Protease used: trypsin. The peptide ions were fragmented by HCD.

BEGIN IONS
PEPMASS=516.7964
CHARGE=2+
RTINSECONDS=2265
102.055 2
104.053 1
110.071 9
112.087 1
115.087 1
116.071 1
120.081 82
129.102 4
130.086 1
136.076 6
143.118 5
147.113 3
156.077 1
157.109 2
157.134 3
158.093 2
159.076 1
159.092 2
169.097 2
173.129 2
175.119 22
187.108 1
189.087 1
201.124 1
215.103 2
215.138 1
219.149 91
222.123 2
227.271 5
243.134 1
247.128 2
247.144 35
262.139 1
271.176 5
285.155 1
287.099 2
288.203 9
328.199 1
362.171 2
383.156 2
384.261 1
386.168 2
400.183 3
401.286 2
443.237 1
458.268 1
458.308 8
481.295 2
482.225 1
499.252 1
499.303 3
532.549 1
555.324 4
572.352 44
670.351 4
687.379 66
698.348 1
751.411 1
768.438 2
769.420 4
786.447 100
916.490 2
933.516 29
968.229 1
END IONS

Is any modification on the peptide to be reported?
None to report.

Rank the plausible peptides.
VFVDNGLLR
Chance of being right: 0.99
Competing matches: none close

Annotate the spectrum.
- y1 +R, 175.119
- y2 +L, 288.203
- y3 +L, 401.286
- y4 +G, 458.308
- y5 +N, 572.352
- y6 +D, 687.379
- y7 +V, 786.447
- y8 +F, 933.516
- b2 +VF, 247.144
- y1-18, 157.109
- y1-17, 158.093
- y2-17, 271.176
- y3-17, 384.261
- y5-17, 555.324
- y6-17, 670.351
- y7-18, 768.438
- y7-17, 769.420
- y8-17, 916.490
- b3-18, 328.199
- a2, 219.149
- int VD-28, 187.108
- int VD, 215.103
- int NGL, 285.155
- int DNG, 287.099
- int FVD, 362.171
- int VDNG, 386.168
- int DNGL, 400.183
- R-17 immonium, 112.087
- F immonium, 120.081

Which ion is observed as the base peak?
Peak m/z 786.447 -> y7: the last 7 residues (VDNGLLR), charge 1+.